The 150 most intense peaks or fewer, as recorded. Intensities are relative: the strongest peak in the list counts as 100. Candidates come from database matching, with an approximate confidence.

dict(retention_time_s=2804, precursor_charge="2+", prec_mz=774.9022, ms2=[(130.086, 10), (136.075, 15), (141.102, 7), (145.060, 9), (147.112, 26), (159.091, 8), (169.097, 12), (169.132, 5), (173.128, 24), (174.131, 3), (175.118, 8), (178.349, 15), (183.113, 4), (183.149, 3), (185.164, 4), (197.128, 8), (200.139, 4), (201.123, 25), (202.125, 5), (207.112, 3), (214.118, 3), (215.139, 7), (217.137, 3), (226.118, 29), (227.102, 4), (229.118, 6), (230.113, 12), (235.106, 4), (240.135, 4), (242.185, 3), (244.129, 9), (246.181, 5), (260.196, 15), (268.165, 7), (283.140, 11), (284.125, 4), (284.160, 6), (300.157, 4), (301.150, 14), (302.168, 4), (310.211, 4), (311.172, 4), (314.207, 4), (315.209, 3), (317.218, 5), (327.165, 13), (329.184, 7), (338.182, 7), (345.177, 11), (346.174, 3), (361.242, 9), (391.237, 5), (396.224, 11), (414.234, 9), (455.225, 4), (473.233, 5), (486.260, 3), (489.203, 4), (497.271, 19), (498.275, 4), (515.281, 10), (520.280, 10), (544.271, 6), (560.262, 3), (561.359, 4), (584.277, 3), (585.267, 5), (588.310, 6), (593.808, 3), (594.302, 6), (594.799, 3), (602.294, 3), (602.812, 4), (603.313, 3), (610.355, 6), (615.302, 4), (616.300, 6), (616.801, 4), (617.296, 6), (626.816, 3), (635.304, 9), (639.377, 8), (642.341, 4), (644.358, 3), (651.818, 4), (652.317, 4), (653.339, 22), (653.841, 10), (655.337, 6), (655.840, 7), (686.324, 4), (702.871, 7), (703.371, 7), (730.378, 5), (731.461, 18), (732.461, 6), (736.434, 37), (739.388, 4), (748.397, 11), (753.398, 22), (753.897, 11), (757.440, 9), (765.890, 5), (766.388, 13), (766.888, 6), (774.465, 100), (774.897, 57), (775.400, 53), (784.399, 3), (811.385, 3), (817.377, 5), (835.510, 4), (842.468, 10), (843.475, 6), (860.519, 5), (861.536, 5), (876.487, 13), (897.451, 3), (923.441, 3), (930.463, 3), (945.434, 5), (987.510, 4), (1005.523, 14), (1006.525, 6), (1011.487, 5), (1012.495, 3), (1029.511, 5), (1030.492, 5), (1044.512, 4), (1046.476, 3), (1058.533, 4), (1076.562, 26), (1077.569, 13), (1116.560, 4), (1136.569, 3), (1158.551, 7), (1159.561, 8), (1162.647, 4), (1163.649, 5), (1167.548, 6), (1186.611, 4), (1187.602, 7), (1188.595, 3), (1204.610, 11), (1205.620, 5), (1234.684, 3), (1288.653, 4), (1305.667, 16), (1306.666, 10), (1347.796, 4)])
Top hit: (+43.01)-TVTQAEKLDEMLK
Estimated probability: 90%
Modifications: carbamylation on the N-terminus
Intensity explained: 45%
Bond coverage: 12 of 12
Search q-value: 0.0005
Interpreted peaks:
y1 147.112
y2 260.196
y3 391.237
y4 520.280
y5 635.304
y6 748.397
y7 876.487
y8 1005.523
y9 1076.562
y10 1204.610
y10 2+ 602.812
y11 1305.667
y11 2+ 653.339
y12 2+ 702.871
b1 145.060
b2 244.129
b3 345.177
b4 473.233
b5 544.271
b9 1029.511
b10 1158.551
y1-NH3 130.086
y2-H2O 242.185
y6-H2O 730.378
y8-H2O 987.510
y10-H2O 1186.611
y10-NH3 1187.602
y10-H2O 2+ 593.808
y10-NH3 2+ 594.302
y11-NH3 1288.653
b2-H2O 226.118
b3-H2O 327.165
b4-H2O 455.225
b8-NH3 897.451
precursor-H2O 2+ 765.890
precursor-NH3 2+ 766.388
precursor 2+ 774.897
int(TQA-H2O) 283.140
int(TQA) 301.150
int(VTQ-H2O) 311.172
int(VTQ) 329.184
int(LDEM) 489.203
y10-NH3 2+ M+1 594.799
y10 2+ M+1 603.313
y11 2+ M+1 653.841
y12 2+ M+1 703.371
precursor-NH3 2+ M+1 766.888
precursor 2+ M+1 775.400
y8 M+1 1006.525
y9 M+1 1077.569
b10 M+1 1159.561
y10-NH3 M+1 1188.595
y10 M+1 1205.620
y11 M+1 1306.666

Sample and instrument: Sample: Arabidopsis thaliana. Recorded for this sample: material: whole seedlings; time: 11 days old. The digesting enzyme was trypsin. Spectra from Orbitrap Fusion Lumos, fragmentation method HCD.